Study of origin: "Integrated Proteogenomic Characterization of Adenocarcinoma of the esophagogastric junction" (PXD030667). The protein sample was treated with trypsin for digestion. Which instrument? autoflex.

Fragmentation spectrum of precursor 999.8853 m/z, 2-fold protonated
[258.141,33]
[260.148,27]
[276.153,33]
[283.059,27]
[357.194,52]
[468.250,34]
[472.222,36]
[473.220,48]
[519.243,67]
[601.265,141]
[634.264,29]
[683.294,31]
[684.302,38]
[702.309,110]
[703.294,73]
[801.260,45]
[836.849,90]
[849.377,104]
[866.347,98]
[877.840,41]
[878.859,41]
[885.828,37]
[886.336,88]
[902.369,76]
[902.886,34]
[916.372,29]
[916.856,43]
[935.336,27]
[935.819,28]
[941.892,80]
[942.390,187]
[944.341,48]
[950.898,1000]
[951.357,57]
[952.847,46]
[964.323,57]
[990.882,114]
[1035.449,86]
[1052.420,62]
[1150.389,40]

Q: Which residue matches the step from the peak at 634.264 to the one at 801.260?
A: gap=166.996; residue=serine (S) with phosphorylation; residue mass=166.998

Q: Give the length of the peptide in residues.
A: Residues: 16.

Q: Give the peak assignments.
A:
950.90 p-H3PO4++
601.27 b5+
990.88 p-H2O++
702.31 b6+
849.38 b7+
866.35 y7-H3PO4+
836.85 y14-H3PO4++
1035.45 b9+
902.37 y15-H3PO4++
703.29 y6-H3PO4+
519.24 y4+
1052.42 y9-H3PO4+
964.32 y7+
951.36 y15++
357.19 b3+
801.26 y6+
877.84 b15-H3PO4++
1150.39 y9+
684.30 b6-H2O+
885.83 y14++
472.22 b4+
258.14 y2-H2O+
276.15 y2+
634.26 y5+

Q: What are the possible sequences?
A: PMKDETFGEYS(ph)DNEEK (prob. 0.99)

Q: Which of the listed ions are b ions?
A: b3, b4, b5, b6, b7 and b9.

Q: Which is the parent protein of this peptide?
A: Isoform 2 of Neural cell adhesion molecule L1 (L1CAM, P32004-2), residues 1167 to 1182 (not unique: other genes encoding it, 1).